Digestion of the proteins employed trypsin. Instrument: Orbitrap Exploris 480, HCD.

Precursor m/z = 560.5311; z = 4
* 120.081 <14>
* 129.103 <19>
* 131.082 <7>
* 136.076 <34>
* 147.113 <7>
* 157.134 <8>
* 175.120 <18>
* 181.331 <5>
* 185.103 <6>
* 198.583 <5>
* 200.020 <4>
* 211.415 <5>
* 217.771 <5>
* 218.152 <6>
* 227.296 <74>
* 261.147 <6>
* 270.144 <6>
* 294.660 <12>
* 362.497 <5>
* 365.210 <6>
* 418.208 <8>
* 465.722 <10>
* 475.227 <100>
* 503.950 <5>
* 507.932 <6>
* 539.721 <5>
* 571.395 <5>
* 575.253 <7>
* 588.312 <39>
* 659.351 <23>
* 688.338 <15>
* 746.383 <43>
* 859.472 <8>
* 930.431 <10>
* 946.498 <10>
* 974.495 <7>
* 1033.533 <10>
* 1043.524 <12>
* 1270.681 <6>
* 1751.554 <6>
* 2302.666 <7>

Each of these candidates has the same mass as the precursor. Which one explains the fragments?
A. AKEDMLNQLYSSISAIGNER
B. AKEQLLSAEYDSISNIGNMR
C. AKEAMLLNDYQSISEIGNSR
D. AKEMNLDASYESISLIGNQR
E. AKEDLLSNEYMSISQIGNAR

Option A, AKEDMLNQLYSSISAIGNER. Match counts for b and y ions: 15 for A, 1 for B, 1 for C, 1 for D and 1 for E.

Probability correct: 99%
Fragment assignments: y1 at 175.12, y3 at 418.21, y4 at 475.23, y5 at 588.31, y5^2 at 294.66, y6 at 659.35, y7 at 746.38, y8 at 859.47, y9 at 946.50, y10 at 1033.53, b5 at 575.25, b6 at 688.34, b8 at 930.43, b8^2 at 465.72, b9 at 1043.52, imm(Y) at 136.08